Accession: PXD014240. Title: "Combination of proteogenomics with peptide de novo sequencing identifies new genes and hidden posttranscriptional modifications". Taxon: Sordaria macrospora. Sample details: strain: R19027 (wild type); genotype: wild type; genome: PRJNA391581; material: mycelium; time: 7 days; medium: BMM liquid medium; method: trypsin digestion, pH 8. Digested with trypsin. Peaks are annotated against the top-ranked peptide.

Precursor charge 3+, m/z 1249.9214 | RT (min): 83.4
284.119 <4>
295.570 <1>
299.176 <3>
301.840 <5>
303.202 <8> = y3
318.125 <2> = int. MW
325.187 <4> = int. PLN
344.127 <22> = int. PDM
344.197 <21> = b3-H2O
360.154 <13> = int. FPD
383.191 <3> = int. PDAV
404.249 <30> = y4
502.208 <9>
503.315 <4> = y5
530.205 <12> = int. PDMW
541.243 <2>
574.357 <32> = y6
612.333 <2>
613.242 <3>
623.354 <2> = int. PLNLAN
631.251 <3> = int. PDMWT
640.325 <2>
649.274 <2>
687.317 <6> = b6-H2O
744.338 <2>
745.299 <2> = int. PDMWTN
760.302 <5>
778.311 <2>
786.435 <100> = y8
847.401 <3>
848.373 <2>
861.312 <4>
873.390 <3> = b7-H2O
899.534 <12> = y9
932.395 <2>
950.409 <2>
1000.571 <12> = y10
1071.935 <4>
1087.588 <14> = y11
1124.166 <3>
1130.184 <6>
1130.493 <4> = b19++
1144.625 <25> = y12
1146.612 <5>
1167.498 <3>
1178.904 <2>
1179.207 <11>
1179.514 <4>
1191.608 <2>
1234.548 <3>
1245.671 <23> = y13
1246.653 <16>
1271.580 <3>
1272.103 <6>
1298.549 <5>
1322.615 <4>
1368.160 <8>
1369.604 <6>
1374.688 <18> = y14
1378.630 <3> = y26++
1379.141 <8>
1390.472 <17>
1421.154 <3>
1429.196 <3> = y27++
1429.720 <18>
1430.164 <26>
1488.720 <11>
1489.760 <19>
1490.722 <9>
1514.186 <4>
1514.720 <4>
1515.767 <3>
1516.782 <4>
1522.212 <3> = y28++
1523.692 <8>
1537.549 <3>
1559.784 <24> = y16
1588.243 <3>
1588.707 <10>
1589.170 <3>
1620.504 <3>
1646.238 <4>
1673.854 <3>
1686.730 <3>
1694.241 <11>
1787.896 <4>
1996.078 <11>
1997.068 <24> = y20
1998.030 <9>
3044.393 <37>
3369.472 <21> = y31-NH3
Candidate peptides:
1. ITFPDMWTNTC[Carbamidomethyl]C[Carbamidomethyl]SHPLNLANETGSTLPDAVTGVK, confident, 99%
Modifications: carbamidomethylation on C11 and carbamidomethylation on C12
Chemical formula: C161H251N43O54S3
Calculated monoisotopic mass: 3746.7379 Da
Intensity explained: 54%
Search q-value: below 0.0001
Protein: isopentenyl-diphosphate Delta-isomerase (SMACR_04800, A0A8S9A3L4)
Residues: 101-134
Taxon: Sordaria macrospora
Precursor neutral mass: 3746.742 Da
Stretches of unproven order: I1-M6, N9-H14, P15-L18, P27-D28, G32-K34